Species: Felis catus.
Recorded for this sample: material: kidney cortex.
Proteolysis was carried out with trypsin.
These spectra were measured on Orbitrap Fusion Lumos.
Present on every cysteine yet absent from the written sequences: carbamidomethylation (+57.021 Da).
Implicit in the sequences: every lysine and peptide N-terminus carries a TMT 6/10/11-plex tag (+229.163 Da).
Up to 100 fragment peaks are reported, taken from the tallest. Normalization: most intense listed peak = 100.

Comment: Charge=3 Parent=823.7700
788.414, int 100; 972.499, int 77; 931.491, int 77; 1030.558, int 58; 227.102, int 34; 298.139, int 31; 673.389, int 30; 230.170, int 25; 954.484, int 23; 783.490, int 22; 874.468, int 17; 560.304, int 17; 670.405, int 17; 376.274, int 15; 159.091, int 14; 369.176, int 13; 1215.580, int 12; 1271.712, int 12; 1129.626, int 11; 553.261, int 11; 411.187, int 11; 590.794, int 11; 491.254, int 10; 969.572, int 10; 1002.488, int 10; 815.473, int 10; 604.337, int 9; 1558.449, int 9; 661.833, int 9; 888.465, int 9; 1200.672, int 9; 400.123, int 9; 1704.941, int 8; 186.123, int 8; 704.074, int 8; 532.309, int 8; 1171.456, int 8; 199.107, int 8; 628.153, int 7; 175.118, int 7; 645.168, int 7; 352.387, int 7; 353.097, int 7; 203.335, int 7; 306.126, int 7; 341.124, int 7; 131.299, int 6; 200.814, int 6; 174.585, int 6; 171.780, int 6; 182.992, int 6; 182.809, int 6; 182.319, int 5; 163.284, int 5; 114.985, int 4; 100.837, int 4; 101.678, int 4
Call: GCILDPSPEAAVVGGNVLTSQR
Estimated probability: 99%
Mods: only the fixed ones
Monoisotopic mass: 2468.2896 Da
Precursor error: -0.6 ppm
Matched intensity: 67%
Source protein: 5-oxoprolinase, ATP-hydrolysing (OPLAH, A0ABI7VT47)
Position in protein: 1209-1230
Annotated peaks:
ion	m/z
y1	175.12
y4	491.25
y5	604.34
y8	874.47
y9	931.49
y10	1030.56
y11	1129.63
y12	1200.67
y13	1271.71
b3	560.30
b4	673.39
b5	788.41
b7	972.50
b7-H2O	954.48
a3	532.31
int PE-CO	199.11
int PE	227.10
int PEA	298.14
int PEAA	369.18
int PSPE	411.19
int PSPEAA	553.26
whole tag	230.17